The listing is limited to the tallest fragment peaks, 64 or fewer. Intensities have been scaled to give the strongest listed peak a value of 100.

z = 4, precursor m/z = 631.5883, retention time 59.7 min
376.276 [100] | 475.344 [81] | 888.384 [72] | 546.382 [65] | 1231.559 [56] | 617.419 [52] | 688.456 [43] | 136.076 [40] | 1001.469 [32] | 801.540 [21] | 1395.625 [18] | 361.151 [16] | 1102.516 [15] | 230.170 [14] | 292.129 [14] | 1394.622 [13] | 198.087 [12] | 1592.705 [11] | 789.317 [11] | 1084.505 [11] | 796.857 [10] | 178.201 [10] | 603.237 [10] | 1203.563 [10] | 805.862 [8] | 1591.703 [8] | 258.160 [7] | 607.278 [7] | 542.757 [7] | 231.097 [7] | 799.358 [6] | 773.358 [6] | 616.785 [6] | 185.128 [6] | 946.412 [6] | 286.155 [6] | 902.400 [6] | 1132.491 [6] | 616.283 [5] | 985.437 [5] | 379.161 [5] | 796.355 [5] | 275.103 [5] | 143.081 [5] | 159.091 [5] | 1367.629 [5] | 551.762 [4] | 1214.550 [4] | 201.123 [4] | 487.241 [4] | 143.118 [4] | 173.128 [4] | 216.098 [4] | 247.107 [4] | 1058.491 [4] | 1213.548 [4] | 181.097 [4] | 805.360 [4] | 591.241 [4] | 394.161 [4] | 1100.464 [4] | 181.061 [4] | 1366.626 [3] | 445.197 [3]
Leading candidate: VWSRDEDITEYQSILAAAVK[TMT6plex]
Assignment confidence: 0.99
Intensity explained: 88% | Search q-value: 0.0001 | Source protein: Glutathione S-transferase kappa 1 (Gstk1, Q9DCM2)
Assigned peaks: immonium Y at 136.076, int. AA at 143.081, immonium W at 159.091, int. SI-CO at 173.128, int. LA at 185.128, int. QS-H2O at 198.087, int. SI at 201.123, int. QS at 216.098, tag ion at 230.170, int. TE at 231.097, a2 at 258.160, b2 at 286.155, int. YQ at 292.129, int. YQS-H2O at 361.151, y1 at 376.276, int. YQS at 379.161, int. TEY at 394.161, y2 at 475.344, b9-H2O++ at 542.757, y3 at 546.382, b9++ at 551.762, b10-H2O++ at 607.278, b10++ at 616.283, b10++ 13C at 616.785, y4 at 617.419, y5 at 688.456, b6 at 773.358, b13-H2O++ at 796.355, y6 at 801.540, b13++ at 805.360, b7 at 888.384, b8 at 1001.469, b9-H2O at 1084.505, b9 at 1102.516, a10 at 1203.563, b10-H2O at 1213.548, b10-H2O 13C at 1214.550, b10 at 1231.559, a11 at 1366.626, a11 13C at 1367.629, b11 at 1394.622, b11 13C at 1395.625, b13-H2O at 1591.703, b13-H2O 13C at 1592.705

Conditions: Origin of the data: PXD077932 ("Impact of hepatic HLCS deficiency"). Taxonomy: Mus musculus. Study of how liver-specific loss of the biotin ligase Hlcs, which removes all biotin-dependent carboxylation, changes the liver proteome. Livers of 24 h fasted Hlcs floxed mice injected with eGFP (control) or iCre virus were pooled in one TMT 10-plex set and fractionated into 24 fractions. Experimental condition: run type: fraction series; material: liver; genotype: Hlcs floxed; time: 24 h fasted; tmt mix: eGFP-injected control and iCre-injected Hlcs liver knockout; fraction: 2. The digesting enzyme was trypsin. Acquisition: HCD on Orbitrap Fusion Lumos.